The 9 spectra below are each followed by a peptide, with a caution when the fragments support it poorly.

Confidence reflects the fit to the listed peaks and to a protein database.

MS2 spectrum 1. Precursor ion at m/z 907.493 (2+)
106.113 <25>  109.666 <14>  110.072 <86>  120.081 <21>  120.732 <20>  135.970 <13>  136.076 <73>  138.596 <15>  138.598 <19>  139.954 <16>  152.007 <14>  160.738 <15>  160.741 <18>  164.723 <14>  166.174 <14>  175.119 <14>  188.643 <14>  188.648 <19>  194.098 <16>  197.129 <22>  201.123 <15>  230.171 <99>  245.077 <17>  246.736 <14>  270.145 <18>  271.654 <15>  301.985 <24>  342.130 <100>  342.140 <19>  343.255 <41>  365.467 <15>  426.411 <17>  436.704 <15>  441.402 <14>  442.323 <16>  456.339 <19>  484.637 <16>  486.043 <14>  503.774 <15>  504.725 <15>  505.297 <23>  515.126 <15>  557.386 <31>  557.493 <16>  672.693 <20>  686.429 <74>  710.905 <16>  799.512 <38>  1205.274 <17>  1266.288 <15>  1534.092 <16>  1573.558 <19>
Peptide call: [TMT6plex]-LLTELYHPEDLEI
Conf.: 35%
Marked peaks:
106.113 <25>(?)  109.666 <14>(?)  110.072 <86>(Imm-H)  120.081 <21>(?)  120.732 <20>(?)  135.970 <13>(?)  136.076 <73>(Imm-Y)  138.596 <15>(?)  138.598 <19>(?)  139.954 <16>(?)  152.007 <14>(?)  160.738 <15>(?)  160.741 <18>(?)  164.723 <14>(?)  166.174 <14>(?)  175.119 <14>(?)  188.643 <14>(?)  188.648 <19>(?)  194.098 <16>(?)  197.129 <22>(?)  201.123 <15>(?)  230.171 <99>(cleaved tag)  245.077 <17>(?)  246.736 <14>(?)  270.145 <18>(?)  271.654 <15>(?)  301.985 <24>(?)  342.130 <100>(internal PED)  342.140 <19>(?)  343.255 <41>(b1)  365.467 <15>(?)  426.411 <17>(?)  436.704 <15>(?)  441.402 <14>(?)  442.323 <16>(?)  456.339 <19>(b2)  484.637 <16>(?)  486.043 <14>(?)  503.774 <15>(?)  504.725 <15>(?)  505.297 <23>(?)  515.126 <15>(?)  557.386 <31>(b3)  557.493 <16>(?)  672.693 <20>(?)  686.429 <74>(b4)  710.905 <16>(?)  799.512 <38>(b5)  1205.274 <17>(?)  1266.288 <15>(?)  1534.092 <16>(?)  1573.558 <19>(?)

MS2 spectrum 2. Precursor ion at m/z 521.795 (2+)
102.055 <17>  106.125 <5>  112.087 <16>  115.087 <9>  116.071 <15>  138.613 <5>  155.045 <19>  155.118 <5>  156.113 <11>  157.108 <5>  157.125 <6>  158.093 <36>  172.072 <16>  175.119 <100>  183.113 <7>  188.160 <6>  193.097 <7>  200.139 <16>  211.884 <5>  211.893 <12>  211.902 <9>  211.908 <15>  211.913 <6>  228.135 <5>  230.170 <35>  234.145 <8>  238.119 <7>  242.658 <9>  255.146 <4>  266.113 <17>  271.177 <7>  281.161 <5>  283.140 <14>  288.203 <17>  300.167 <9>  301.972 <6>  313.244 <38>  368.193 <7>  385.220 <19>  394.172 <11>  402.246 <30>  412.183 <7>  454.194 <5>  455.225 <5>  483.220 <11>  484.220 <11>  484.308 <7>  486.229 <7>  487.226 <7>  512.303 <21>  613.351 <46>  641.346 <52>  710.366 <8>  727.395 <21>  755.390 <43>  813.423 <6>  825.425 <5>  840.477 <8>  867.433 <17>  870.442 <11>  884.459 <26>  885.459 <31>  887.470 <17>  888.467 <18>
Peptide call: unknown

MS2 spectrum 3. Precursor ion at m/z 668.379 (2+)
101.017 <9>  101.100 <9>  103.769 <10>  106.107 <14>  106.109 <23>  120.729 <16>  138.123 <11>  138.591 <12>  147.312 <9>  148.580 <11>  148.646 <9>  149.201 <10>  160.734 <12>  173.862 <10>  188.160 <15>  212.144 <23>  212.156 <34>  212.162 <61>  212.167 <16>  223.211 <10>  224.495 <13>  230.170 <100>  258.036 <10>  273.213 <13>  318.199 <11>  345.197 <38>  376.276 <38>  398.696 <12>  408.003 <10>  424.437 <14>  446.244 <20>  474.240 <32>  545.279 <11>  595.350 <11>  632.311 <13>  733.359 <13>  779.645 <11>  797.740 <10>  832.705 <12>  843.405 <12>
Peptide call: [TMT6plex]-DEASTQVK[TMT6plex]
Conf.: 90%
Marked peaks:
101.017 <9>(?)  101.100 <9>(?)  103.769 <10>(?)  106.107 <14>(?)  106.109 <23>(?)  120.729 <16>(?)  138.123 <11>(?)  138.591 <12>(?)  147.312 <9>(?)  148.580 <11>(?)  148.646 <9>(?)  149.201 <10>(?)  160.734 <12>(?)  173.862 <10>(?)  188.160 <15>(?)  212.144 <23>(?)  212.156 <34>(?)  212.162 <61>(?)  212.167 <16>(?)  223.211 <10>(?)  224.495 <13>(?)  230.170 <100>(cleaved tag)  258.036 <10>(?)  273.213 <13>(?)  318.199 <11>(?)  345.197 <38>(b1)  376.276 <38>(y1)  398.696 <12>(?)  408.003 <10>(?)  424.437 <14>(?)  446.244 <20>(a2)  474.240 <32>(b2)  545.279 <11>(b3)  595.350 <11>(?)  632.311 <13>(b4)  733.359 <13>(b5)  779.645 <11>(?)  797.740 <10>(?)  832.705 <12>(?)  843.405 <12>(b6-H2O)

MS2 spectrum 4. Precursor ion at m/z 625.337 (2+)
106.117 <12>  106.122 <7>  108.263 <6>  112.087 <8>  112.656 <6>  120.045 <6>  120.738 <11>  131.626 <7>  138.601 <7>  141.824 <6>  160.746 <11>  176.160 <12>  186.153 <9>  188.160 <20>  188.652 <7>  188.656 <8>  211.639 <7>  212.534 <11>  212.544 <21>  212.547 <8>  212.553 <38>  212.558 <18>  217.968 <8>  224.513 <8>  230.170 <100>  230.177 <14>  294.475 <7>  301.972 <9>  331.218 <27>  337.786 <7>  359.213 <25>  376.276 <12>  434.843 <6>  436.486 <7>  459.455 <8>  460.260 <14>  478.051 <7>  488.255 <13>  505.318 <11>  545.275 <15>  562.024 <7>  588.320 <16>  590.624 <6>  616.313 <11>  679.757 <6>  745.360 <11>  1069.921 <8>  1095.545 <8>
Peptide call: [TMT6plex]-EEGAEEK[TMT6plex]
Conf.: 85%
Marked peaks:
106.117 <12>(?)  106.122 <7>(?)  108.263 <6>(?)  112.087 <8>(?)  112.656 <6>(?)  120.045 <6>(?)  120.738 <11>(?)  131.626 <7>(?)  138.601 <7>(?)  141.824 <6>(?)  160.746 <11>(?)  176.160 <12>(?)  186.153 <9>(?)  188.160 <20>(?)  188.652 <7>(?)  188.656 <8>(?)  211.639 <7>(?)  212.534 <11>(?)  212.544 <21>(?)  212.547 <8>(?)  212.553 <38>(?)  212.558 <18>(?)  217.968 <8>(?)  224.513 <8>(?)  230.170 <100>(cleaved tag)  230.177 <14>(?)  294.475 <7>(?)  301.972 <9>(?)  331.218 <27>(a1)  337.786 <7>(?)  359.213 <25>(b1)  376.276 <12>(y1)  434.843 <6>(?)  436.486 <7>(?)  459.455 <8>(?)  460.260 <14>(a2)  478.051 <7>(?)  488.255 <13>(b2)  505.318 <11>(y2)  545.275 <15>(b3)  562.024 <7>(?)  588.320 <16>(a4)  590.624 <6>(?)  616.313 <11>(b4)  679.757 <6>(?)  745.360 <11>(b5)  1069.921 <8>(?)  1095.545 <8>(?)

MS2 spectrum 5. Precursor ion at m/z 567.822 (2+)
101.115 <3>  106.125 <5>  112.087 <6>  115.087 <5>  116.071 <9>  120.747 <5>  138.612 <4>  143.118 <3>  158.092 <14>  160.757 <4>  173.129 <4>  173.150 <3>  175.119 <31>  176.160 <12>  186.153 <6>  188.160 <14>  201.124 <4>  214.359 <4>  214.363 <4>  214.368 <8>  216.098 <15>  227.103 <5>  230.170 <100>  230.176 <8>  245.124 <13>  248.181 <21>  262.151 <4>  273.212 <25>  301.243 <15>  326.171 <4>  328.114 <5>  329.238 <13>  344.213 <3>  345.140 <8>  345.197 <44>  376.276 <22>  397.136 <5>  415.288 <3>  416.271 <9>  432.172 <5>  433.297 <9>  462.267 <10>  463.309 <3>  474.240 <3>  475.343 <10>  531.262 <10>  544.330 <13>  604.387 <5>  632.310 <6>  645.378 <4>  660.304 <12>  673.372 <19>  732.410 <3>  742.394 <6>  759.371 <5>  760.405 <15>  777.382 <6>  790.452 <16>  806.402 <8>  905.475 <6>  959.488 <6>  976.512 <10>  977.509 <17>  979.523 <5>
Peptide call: [TMT6plex]-DTNISLSR
Conf.: 70%
Marked peaks:
101.115 <3>(?)  106.125 <5>(?)  112.087 <6>(Imm-R-NH3)  115.087 <5>(?)  116.071 <9>(?)  120.747 <5>(?)  138.612 <4>(?)  143.118 <3>(?)  158.092 <14>(y1-NH3)  160.757 <4>(?)  173.129 <4>(?)  173.150 <3>(?)  175.119 <31>(y1)  176.160 <12>(?)  186.153 <6>(?)  188.160 <14>(?)  201.124 <4>(?)  214.359 <4>(?)  214.363 <4>(?)  214.368 <8>(?)  216.098 <15>(?)  227.103 <5>(?)  230.170 <100>(cleaved tag)  230.176 <8>(?)  245.124 <13>(y2-NH3)  248.181 <21>(?)  262.151 <4>(y2)  273.212 <25>(?)  301.243 <15>(?)  326.171 <4>(?)  328.114 <5>(?)  329.238 <13>(?)  344.213 <3>(?)  345.140 <8>(?)  345.197 <44>(b1)  376.276 <22>(?)  397.136 <5>(?)  415.288 <3>(?)  416.271 <9>(?)  432.172 <5>(?)  433.297 <9>(?)  462.267 <10>(y4)  463.309 <3>(?)  474.240 <3>(?)  475.343 <10>(?)  531.262 <10>(?)  544.330 <13>(?)  604.387 <5>(?)  632.310 <6>(?)  645.378 <4>(a4)  660.304 <12>(?)  673.372 <19>(b4)  732.410 <3>(a5)  742.394 <6>(b5-H2O)  759.371 <5>(?)  760.405 <15>(b5)  777.382 <6>(?)  790.452 <16>(?)  806.402 <8>(?)  905.475 <6>(?)  959.488 <6>(?)  976.512 <10>(?)  977.509 <17>(?)  979.523 <5>(?)

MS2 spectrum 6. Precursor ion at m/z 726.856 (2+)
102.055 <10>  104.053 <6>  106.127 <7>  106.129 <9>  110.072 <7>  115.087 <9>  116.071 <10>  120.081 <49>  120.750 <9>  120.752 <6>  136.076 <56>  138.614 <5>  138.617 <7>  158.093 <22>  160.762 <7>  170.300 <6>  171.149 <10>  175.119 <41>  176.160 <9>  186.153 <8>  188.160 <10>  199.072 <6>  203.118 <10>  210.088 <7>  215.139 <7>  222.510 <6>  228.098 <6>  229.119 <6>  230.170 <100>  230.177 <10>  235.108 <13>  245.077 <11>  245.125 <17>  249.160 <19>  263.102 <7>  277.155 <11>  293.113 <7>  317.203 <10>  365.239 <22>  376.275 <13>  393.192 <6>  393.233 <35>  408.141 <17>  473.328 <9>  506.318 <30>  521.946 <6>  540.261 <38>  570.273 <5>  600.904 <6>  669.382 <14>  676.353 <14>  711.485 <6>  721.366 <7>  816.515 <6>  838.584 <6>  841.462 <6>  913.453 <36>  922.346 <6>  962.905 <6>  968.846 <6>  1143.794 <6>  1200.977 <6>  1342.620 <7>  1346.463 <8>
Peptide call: [TMT6plex]-YLYEDFMSR
Conf.: 85%
Marked peaks:
102.055 <10>(Imm-E)  104.053 <6>(Imm-M)  106.127 <7>(?)  106.129 <9>(?)  110.072 <7>(?)  115.087 <9>(?)  116.071 <10>(?)  120.081 <49>(Imm-F)  120.750 <9>(?)  120.752 <6>(?)  136.076 <56>(Imm-Y)  138.614 <5>(?)  138.617 <7>(?)  158.093 <22>(y1-NH3)  160.762 <7>(?)  170.300 <6>(?)  171.149 <10>(?)  175.119 <41>(y1)  176.160 <9>(?)  186.153 <8>(?)  188.160 <10>(?)  199.072 <6>(?)  203.118 <10>(?)  210.088 <7>(?)  215.139 <7>(?)  222.510 <6>(?)  228.098 <6>(?)  229.119 <6>(?)  230.170 <100>(cleaved tag)  230.177 <10>(?)  235.108 <13>(internal DF-CO)  245.077 <11>(internal ED)  245.125 <17>(y2-NH3)  249.160 <19>(internal LY-CO)  263.102 <7>(internal DF)  277.155 <11>(internal LY)  293.113 <7>(internal YE)  317.203 <10>(?)  365.239 <22>(a1)  376.275 <13>(?)  393.192 <6>(y3)  393.233 <35>(b1)  408.141 <17>(internal YED)  473.328 <9>(?)  506.318 <30>(b2)  521.946 <6>(?)  540.261 <38>(y4)  570.273 <5>(?)  600.904 <6>(?)  669.382 <14>(b3)  676.353 <14>(?)  711.485 <6>(?)  721.366 <7>(?)  816.515 <6>(?)  838.584 <6>(?)  841.462 <6>(?)  913.453 <36>(b5)  922.346 <6>(?)  962.905 <6>(?)  968.846 <6>(?)  1143.794 <6>(?)  1200.977 <6>(?)  1342.620 <7>(?)  1346.463 <8>(?)

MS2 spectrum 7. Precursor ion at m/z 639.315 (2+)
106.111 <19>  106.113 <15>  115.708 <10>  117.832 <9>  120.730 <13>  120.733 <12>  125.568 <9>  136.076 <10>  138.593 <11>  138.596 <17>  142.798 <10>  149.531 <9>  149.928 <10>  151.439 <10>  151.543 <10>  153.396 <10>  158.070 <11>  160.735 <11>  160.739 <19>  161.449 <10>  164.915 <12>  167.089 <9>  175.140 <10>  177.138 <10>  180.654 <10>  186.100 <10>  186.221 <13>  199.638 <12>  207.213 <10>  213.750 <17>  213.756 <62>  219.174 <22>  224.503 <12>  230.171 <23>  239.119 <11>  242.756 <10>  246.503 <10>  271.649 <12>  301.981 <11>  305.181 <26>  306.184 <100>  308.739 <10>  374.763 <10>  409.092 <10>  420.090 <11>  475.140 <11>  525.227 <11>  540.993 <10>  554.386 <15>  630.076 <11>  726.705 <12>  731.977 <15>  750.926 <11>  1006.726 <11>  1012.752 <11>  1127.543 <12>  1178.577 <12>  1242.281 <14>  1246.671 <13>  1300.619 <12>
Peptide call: not identified

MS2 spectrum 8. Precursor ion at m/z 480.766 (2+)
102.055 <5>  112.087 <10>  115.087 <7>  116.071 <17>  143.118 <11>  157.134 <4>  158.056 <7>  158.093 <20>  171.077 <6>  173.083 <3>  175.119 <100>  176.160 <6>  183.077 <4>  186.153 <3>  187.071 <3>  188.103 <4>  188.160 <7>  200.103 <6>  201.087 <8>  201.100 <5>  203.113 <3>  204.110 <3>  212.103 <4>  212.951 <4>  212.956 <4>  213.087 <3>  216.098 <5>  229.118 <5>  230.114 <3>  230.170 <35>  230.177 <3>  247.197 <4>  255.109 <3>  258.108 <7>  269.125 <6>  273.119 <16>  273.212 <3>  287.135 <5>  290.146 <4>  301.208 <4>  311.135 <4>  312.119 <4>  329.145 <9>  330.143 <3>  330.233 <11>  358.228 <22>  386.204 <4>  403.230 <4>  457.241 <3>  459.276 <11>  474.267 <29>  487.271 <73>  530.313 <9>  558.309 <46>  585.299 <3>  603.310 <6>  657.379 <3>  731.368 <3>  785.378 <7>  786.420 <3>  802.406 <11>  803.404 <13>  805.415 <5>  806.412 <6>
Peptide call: [TMT6plex]-AADAVER
Conf.: 45%
Marked peaks:
102.055 <5>(Imm-E)  112.087 <10>(Imm-R-NH3)  115.087 <7>(?)  116.071 <17>(?)  143.118 <11>(?)  157.134 <4>(?)  158.056 <7>(?)  158.093 <20>(y1-NH3)  171.077 <6>(?)  173.083 <3>(?)  175.119 <100>(y1)  176.160 <6>(?)  183.077 <4>(?)  186.153 <3>(?)  187.071 <3>(internal AD)  188.103 <4>(?)  188.160 <7>(?)  200.103 <6>(?)  201.087 <8>(?)  201.100 <5>(?)  203.113 <3>(?)  204.110 <3>(?)  212.103 <4>(?)  212.951 <4>(?)  212.956 <4>(?)  213.087 <3>(?)  216.098 <5>(?)  229.118 <5>(internal VE)  230.114 <3>(?)  230.170 <35>(cleaved tag)  230.177 <3>(?)  247.197 <4>(?)  255.109 <3>(?)  258.108 <7>(internal ADA)  269.125 <6>(?)  273.119 <16>(?)  273.212 <3>(a1)  287.135 <5>(y2-NH3)  290.146 <4>(?)  301.208 <4>(b1)  311.135 <4>(?)  312.119 <4>(?)  329.145 <9>(?)  330.143 <3>(?)  330.233 <11>(?)  358.228 <22>(?)  386.204 <4>(y3-NH3)  403.230 <4>(y3)  457.241 <3>(y4-NH3)  459.276 <11>(a3)  474.267 <29>(y4)  487.271 <73>(b3)  530.313 <9>(a4)  558.309 <46>(b4)  585.299 <3>(?)  603.310 <6>(?)  657.379 <3>(b5)  731.368 <3>(?)  785.378 <7>(?)  786.420 <3>(b6)  802.406 <11>(?)  803.404 <13>(?)  805.415 <5>(?)  806.412 <6>(?)

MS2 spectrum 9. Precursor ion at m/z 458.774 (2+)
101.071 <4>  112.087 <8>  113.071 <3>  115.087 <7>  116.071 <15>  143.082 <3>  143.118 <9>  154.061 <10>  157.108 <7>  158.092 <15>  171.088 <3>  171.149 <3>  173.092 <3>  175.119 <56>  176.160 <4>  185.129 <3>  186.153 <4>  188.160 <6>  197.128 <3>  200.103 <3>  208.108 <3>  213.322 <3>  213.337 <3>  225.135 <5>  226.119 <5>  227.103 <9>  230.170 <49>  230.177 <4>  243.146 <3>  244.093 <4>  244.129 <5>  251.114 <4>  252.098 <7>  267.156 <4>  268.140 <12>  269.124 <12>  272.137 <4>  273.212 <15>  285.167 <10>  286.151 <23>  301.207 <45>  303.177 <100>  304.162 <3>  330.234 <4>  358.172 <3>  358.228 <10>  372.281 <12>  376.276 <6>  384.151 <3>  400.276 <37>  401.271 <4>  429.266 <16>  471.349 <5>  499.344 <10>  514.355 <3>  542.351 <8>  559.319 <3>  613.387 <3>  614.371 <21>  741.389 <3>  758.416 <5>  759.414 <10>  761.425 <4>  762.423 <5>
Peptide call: [TMT6plex]-VAAAAER
Conf.: 45%
Marked peaks:
101.071 <4>(?)  112.087 <8>(Imm-R-NH3)  113.071 <3>(?)  115.087 <7>(?)  116.071 <15>(?)  143.082 <3>(?)  143.118 <9>(?)  154.061 <10>(?)  157.108 <7>(y1-H2O)  158.092 <15>(y1-NH3)  171.088 <3>(?)  171.149 <3>(?)  173.092 <3>(?)  175.119 <56>(y1)  176.160 <4>(?)  185.129 <3>(?)  186.153 <4>(?)  188.160 <6>(?)  197.128 <3>(?)  200.103 <3>(?)  208.108 <3>(?)  213.322 <3>(?)  213.337 <3>(?)  225.135 <5>(?)  226.119 <5>(?)  227.103 <9>(?)  230.170 <49>(cleaved tag)  230.177 <4>(?)  243.146 <3>(?)  244.093 <4>(?)  244.129 <5>(?)  251.114 <4>(?)  252.098 <7>(?)  267.156 <4>(?)  268.140 <12>(?)  269.124 <12>(?)  272.137 <4>(?)  273.212 <15>(?)  285.167 <10>(?)  286.151 <23>(y2-H2O)  301.207 <45>(?)  303.177 <100>(?)  304.162 <3>(y2)  330.234 <4>(?)  358.172 <3>(y3-NH3)  358.228 <10>(?)  372.281 <12>(a2)  376.276 <6>(?)  384.151 <3>(?)  400.276 <37>(b2)  401.271 <4>(?)  429.266 <16>(?)  471.349 <5>(?)  499.344 <10>(?)  514.355 <3>(a4)  542.351 <8>(b4)  559.319 <3>(?)  613.387 <3>(b5)  614.371 <21>(?)  741.389 <3>(?)  758.416 <5>(?)  759.414 <10>(?)  761.425 <4>(?)  762.423 <5>(?)

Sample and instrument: In terms of species, the sample is from Drosophila melanogaster. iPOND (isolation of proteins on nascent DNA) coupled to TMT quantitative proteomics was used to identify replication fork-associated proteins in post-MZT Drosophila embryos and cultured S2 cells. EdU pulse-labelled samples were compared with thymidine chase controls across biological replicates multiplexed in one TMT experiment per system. Recorded for this sample: material: whole embryos; time: 3-5 h after egg laying (post-MZT); extract: iPOND streptavidin pull-down of EdU-labelled nascent chromatin; multiplexed conditions: EdU pulse and thymidine chase replicates. The proteins were cleaved with trypsin. Fragmentation method: HCD.